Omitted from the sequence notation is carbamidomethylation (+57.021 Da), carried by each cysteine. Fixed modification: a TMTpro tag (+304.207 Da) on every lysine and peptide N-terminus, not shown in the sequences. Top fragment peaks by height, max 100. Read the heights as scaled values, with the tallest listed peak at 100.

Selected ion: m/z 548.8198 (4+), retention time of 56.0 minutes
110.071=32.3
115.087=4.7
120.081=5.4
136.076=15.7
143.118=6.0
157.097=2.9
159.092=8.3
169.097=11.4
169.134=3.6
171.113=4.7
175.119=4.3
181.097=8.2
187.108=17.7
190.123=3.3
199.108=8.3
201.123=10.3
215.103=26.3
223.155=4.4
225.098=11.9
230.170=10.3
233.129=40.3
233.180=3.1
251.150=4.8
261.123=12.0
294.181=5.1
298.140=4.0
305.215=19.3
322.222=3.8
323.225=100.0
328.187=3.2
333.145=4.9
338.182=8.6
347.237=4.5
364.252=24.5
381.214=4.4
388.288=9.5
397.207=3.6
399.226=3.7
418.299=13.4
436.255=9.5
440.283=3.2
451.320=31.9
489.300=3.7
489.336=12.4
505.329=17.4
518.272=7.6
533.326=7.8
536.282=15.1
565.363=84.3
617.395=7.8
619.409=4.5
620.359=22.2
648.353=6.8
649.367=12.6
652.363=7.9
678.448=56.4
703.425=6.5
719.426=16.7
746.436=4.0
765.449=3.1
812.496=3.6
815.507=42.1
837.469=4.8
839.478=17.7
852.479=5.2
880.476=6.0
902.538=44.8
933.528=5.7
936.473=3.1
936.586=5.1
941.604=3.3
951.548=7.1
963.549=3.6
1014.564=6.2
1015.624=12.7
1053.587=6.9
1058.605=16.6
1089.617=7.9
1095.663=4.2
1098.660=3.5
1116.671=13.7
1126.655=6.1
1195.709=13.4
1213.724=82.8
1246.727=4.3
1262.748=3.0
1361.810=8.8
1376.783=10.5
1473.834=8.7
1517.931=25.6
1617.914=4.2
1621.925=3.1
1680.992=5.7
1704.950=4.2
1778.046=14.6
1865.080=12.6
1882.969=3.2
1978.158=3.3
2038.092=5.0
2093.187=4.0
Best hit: VDLSPYPTISHINK
Estimated confidence: high, 99%
Modified residues: only the fixed ones; Elemental formula: C88[13C]14H164N20[15N]4O28; Error: +0.1 ppm; Intensity explained: 42%; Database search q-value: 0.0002; Protein's organism: Rattus norvegicus; Residues whose order the peaks leave open: V1-S4
Explained peaks: y1 (451.320), y2 (565.363), y3 (678.448), y4 (815.507), y5 (902.538), y6 (1015.624), y7 (1116.671), y8 (1213.724), y9 (1376.783), y10 (1473.834), b4 (719.426), y7-H2O (1098.660), y8-H2O (1195.709), internal ISH (338.182), internal PTIS (399.226), internal PTISH (536.282), internal PTISHI (649.367), Imm-H (110.071), Imm-Y (136.076), cleaved tag (305.215)

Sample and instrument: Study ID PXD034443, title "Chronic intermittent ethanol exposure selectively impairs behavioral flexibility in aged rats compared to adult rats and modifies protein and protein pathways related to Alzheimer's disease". Species sampled: Rattus norvegicus. Recorded for this sample: material: hippocampus; time: young adult (8 weeks old at start); tmt mix: ethanol gavage and water gavage rats; fraction: 11. Digestion enzyme: trypsin. Run on Q Exactive HF.